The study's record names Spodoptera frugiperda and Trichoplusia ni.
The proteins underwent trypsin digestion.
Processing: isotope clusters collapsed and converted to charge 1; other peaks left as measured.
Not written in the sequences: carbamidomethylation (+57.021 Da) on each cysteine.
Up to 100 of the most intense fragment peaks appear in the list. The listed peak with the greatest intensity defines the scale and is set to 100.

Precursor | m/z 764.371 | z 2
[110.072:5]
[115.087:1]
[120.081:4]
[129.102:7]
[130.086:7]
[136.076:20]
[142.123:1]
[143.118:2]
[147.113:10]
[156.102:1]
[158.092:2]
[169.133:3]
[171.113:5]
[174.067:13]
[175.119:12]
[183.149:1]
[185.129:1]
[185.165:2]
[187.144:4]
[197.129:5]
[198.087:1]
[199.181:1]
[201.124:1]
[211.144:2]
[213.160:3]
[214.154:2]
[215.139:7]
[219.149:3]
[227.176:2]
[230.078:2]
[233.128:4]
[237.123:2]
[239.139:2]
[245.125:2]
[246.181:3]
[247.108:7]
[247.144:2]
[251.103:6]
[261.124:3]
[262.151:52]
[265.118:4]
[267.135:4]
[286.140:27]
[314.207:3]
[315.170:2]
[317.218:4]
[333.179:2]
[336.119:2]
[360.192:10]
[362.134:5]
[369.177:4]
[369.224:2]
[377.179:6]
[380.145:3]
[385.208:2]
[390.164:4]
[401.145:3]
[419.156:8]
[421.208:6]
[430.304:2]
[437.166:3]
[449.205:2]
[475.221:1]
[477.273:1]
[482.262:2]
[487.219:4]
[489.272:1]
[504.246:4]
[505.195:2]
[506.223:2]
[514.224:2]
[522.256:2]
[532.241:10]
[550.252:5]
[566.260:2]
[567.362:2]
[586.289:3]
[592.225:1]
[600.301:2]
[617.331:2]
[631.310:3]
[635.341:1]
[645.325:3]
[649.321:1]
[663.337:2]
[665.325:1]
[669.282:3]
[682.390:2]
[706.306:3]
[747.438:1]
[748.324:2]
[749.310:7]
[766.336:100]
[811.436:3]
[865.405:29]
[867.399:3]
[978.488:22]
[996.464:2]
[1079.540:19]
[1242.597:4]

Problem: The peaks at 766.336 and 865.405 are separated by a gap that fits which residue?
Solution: Difference 99.069, in line with valine (V) (residue mass 99.068).

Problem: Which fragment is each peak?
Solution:
136.076 imm. Y
143.118 a2
158.092 y1-NH3
169.133 int. VP-CO
171.113 b2
175.119 y1
185.165 int. LV-CO
187.144 int. TL-CO
197.129 int. VP
213.160 int. LV
215.139 int. TL
233.128 int. PY-CO
237.123 int. YT-CO
245.125 y2-NH3
247.108 int. YT-H2O
261.124 int. PY
262.151 y2
265.118 int. YT
286.140 b3
314.207 int. TLV
336.119 int. GDY
360.192 int. VPY
362.134 int. DYT-H2O
377.179 y3
380.145 int. DYT
390.164 int. PYE
421.208 a4
437.166 int. GDYT
449.205 b4
477.273 int. YTLV
505.195 int. PYED
506.223 y4
522.256 a5
532.241 b5-H2O
550.252 b5
592.225 int. PYEDS
635.341 a6
645.325 b6-H2O
663.337 b6
669.282 y5
748.324 y6-H2O
749.310 y6-NH3
766.336 y6
865.405 y7
978.488 y8
1079.540 y9
1242.597 y10

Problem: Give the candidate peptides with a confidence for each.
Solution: LGDYTLVPYEDSR
P(correct): 99%
Other contenders: none

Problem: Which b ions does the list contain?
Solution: b2, b3, b4, b5 and b6.

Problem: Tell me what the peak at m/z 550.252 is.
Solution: m/z 550.252 is identified as b5, representing the first 5 residues (LGDYT), charge 1+.

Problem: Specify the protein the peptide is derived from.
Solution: SFRICE_003126 (LOC118275545, A0A2H1WM93, Spodoptera frugiperda), residues 35 to 47.

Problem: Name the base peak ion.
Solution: Ion: y6. m/z: 766.336. Corresponds to the last 6 residues (PYEDSR), charge 1+.